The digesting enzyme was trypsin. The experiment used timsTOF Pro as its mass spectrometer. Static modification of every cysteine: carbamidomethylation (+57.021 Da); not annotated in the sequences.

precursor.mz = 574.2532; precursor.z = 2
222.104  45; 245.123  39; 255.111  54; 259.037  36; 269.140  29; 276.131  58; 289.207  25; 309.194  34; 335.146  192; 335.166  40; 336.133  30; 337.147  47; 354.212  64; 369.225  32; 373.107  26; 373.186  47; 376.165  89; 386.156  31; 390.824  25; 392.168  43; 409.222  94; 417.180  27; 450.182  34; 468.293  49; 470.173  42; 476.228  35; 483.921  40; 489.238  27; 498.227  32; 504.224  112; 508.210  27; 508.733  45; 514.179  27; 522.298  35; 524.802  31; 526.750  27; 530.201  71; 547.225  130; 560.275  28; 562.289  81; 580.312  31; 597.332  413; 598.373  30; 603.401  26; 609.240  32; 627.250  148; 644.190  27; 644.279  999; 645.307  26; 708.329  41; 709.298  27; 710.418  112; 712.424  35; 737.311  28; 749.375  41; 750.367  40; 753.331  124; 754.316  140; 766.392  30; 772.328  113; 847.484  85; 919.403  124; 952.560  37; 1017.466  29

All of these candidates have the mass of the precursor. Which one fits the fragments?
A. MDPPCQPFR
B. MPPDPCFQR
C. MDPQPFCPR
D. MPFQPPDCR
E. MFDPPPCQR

D: MPFQPPDCR.

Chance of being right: 99%
Annotated peaks: 335.15 is y2, 450.18 is y3, 547.23 is y4, 644.28 is y5, 772.33 is y6, 919.40 is y7, 508.73 is y8++, 376.17 is b3, 504.22 is b4, 530.20 is y4-NH3, 627.25 is y5-NH3, 754.32 is y6-H2O, 476.23 is a4, 276.13 is internal FQ, 373.19 is internal PFQ